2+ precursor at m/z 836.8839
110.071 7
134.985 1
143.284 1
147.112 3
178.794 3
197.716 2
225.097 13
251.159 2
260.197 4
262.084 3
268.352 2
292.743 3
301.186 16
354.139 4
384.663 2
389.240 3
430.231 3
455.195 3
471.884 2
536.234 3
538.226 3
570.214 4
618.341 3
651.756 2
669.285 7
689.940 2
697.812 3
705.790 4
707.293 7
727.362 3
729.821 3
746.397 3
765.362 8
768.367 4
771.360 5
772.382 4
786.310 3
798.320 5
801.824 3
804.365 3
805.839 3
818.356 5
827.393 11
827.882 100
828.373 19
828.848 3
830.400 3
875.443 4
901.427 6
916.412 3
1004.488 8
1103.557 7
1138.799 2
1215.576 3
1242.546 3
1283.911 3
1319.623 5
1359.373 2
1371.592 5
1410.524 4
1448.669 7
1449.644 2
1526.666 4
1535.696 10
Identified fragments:
immonium H 110.07
y_1 147.11
b_2 225.10
y_2 260.20
b_3 354.14
y_3 389.24
b_4 455.20
b_5 570.21
y_5 618.34
b_6 669.29
b_12++ 707.29
y_6 746.40
y_13++ 768.37
b_7 798.32
parent-H2O++ 827.88
parent-NH3++ 828.37
y_7 875.44
y_8 1004.49
y_9 1103.56
y_11 1319.62
y_12 1448.67
b_13 1526.67
y_13 1535.70
First choice: HSETDVEEQTQELK
Posterior probability: 99%
Molecular formula: C68H109N19O30; Calculated mass: 1671.7588 Da; Precursor error: -3.3 ppm; Matched intensity: 61%; Observed mass: 1671.753 Da; Stretches of unproven order: T10-Q11

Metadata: Conditions of this sample: run type: standard. These are HCD spectra. Material: synthetic peptides.